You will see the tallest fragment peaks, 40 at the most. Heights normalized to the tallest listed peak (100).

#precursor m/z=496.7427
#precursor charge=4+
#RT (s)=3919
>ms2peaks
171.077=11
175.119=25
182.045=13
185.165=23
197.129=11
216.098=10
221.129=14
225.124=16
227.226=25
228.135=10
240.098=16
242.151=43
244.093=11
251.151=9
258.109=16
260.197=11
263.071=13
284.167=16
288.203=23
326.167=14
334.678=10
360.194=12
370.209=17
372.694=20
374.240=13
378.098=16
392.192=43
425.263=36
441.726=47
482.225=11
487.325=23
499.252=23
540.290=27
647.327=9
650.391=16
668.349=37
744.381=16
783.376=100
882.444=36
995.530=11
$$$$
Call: LQQELDDM(+15.99)LVDQDHLR (prob. 99%)
Formula: C82H134N24O31S; Monoisotopic mass: 1982.9368 Da; Matched intensity: 73%; Cleavages seen: 11 of 15; From protein: Myosin-9 isoform X1 (myh9b, A0AC58J082); Organism: Danio rerio
What each peak is:
y1 175.119
int. DQ-CO 216.098
b2-NH3 225.124
int. QE-H2O 240.098
b2 242.151
int. DQ 244.093
int. HL 251.151
int. QE 258.109
int. DM(+15.99) 263.071
y2 288.203
y5-NH3++ 326.167
y5++ 334.678
int. M(+15.99)LV 360.194
b3 370.209
int. DDM(+15.99) 378.098
y6++ 392.192
y3 425.263
y7++ 441.726
b4-NH3 482.225
b4 499.252
y4 540.290
y5 668.349
y6 783.376
y7 882.444
y8 995.530

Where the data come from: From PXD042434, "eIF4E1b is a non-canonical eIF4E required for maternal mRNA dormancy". The sample was sourced from Danio rerio. Anti-GFP agarose immunoprecipitation from oocyte or embryo lysates, on-bead tryptic digestion; nanoLC (PepMap C18, 120 min gradient) on Orbitrap Exploris 480 or Orbitrap Eclipse with FAIMS, data-dependent acquisition. The peptides come from proteins digested with trypsin. Fragmentation: HCD.